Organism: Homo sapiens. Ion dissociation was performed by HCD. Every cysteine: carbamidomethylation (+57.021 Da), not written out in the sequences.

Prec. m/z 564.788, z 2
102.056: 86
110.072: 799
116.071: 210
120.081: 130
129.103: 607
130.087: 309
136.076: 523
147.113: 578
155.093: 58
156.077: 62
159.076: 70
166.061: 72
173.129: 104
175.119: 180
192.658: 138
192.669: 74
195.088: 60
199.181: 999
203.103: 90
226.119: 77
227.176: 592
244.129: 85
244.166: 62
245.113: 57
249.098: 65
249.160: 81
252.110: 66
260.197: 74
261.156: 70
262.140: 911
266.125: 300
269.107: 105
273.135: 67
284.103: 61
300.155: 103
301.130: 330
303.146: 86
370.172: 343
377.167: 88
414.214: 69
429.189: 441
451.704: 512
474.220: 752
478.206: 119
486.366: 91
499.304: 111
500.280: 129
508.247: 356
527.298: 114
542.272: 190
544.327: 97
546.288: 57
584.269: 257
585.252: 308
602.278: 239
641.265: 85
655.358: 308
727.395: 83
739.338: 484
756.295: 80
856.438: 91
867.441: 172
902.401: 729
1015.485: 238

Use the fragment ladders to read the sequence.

Neutral mass 1127.561 Da (precursor m/z 564.788, 2+).

y-ion series, C-terminus onward, starting at 19.018 (water plus a proton):
y1 147.113: +128.095 = K
y2 262.140: +115.027 = D
y3 377.167: +115.027 = D
y4 474.220: +97.053 = P
y5 602.278: +128.058 = Q
y6 739.338: +137.060 = H
y7 902.401: +163.063 = Y
y8 1015.485: +113.084 = L/I
Mass difference, last y ion to MH+: 113.08 = L/I

b series, N-terminal end first, starting from the mass of a proton (1.007):
b2 227.176: +226.169 = possibly L/I + L/I
b4 527.298: +300.122 = possibly H + Y, or N + W (order not shown)
b5 655.358: +128.060 = Q
b7 867.441: +212.083 = possibly D + P (order not shown)
The whole peptide (MH+ - H2O) lies 243.12 above the last b ion, matching possibly D + K, or G + W, or R + S (order not shown)

The peptide ILYHQPDDK is the match, with a theoretical mass of 1127.561 Da. Caveat: nothing in these steps tells L from I.

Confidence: near certain
Marked peaks: 199.181: a2, 262.140: y2, 110.072: imm(H), 474.220: y4, 902.401: y7, 129.103: y1-H2O, 227.176: b2, 147.113: y1, 136.076: imm(Y), 451.704: y7^2, 739.338: y6, 429.189: internal YHQ, 508.247: y8^2, 370.172: y6^2, 301.130: internal YH, 130.087: y1-NH3, 585.252: y5-NH3, 655.358: b5, 266.125: internal HQ, 584.269: y5-H2O, 602.278: y5, 1015.485: y8, 542.272: internal LYHQ, 867.441: b7, 478.206: internal HQPD, 527.298: b4, 499.304: a4, 377.167: y3, 244.129: y2-H2O, 226.119: internal QP, 414.214: internal LYH, 273.135: internal YH-CO, 245.113: y2-NH3